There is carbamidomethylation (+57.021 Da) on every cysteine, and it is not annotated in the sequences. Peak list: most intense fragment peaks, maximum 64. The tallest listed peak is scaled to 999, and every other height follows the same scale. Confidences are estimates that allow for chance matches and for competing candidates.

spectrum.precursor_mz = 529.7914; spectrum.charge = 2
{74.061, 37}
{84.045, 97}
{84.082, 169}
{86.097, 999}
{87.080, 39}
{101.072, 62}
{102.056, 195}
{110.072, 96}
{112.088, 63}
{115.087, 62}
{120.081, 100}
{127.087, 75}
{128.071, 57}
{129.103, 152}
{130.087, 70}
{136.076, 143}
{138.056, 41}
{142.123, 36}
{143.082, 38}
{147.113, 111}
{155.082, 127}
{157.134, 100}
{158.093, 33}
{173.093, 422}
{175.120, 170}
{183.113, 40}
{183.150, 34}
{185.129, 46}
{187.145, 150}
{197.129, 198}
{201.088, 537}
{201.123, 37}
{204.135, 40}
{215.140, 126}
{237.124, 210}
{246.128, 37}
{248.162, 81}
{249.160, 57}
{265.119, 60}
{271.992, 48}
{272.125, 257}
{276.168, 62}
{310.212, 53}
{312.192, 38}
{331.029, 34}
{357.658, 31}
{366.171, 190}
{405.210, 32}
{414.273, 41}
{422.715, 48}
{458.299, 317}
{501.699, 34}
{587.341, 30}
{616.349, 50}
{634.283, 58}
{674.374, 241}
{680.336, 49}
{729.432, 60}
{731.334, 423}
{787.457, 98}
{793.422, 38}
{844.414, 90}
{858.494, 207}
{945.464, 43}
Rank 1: AEALSEPLTK
How sure: 0.99
Close rivals: none
Modified residues: none; Elemental formula: C46H79N11O17; Theoretical neutral mass: 1057.5655 Da; Bond coverage: 7 of 9; From protein: Calpain-7 (CAPN7, Q9Y6W3); Protein positions: 147-156; Observed mass: 1057.568 Da
Fragment assignments:
{74.061, 37} Imm-T
{84.045, 97} Imm-E-H2O
{84.082, 169} Imm-K-NH3
{86.097, 999} Imm-L/I
{87.080, 39} ?
{101.072, 62} ?
{102.056, 195} Imm-E
{110.072, 96} ?
{112.088, 63} ?
{115.087, 62} ?
{120.081, 100} ?
{127.087, 75} ?
{128.071, 57} ?
{129.103, 152} y1-H2O
{130.087, 70} y1-NH3
{136.076, 143} ?
{138.056, 41} ?
{142.123, 36} ?
{143.082, 38} ?
{147.113, 111} y1
{155.082, 127} ?
{157.134, 100} int AL-CO
{158.093, 33} ?
{173.093, 422} a2
{175.120, 170} ?
{183.113, 40} int LS-H2O
{183.150, 34} ?
{185.129, 46} int AL
{187.145, 150} int LT-CO
{197.129, 198} int LT-H2O
{201.088, 537} b2
{201.123, 37} int LS
{204.135, 40} ?
{215.140, 126} int LT
{237.124, 210} ?
{246.128, 37} ?
{248.162, 81} y2
{249.160, 57} ?
{265.119, 60} ?
{271.992, 48} ?
{272.125, 257} b3
{276.168, 62} ?
{310.212, 53} ?
{312.192, 38} int PLT
{331.029, 34} ?
{357.658, 31} ?
{366.171, 190} ?
{405.210, 32} ?
{414.273, 41} ?
{422.715, 48} ?
{458.299, 317} y4
{501.699, 34} ?
{587.341, 30} y5
{616.349, 50} ?
{634.283, 58} ?
{674.374, 241} y6
{680.336, 49} ?
{729.432, 60} ?
{731.334, 423} ?
{787.457, 98} y7
{793.422, 38} ?
{844.414, 90} ?
{858.494, 207} y8
{945.464, 43} ?

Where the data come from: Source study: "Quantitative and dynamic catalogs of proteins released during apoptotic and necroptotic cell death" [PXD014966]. Source organism: Homo sapiens. Sample conditions: time: 3 h; method: label-free. Protease used: trypsin. Fragmentation: HCD.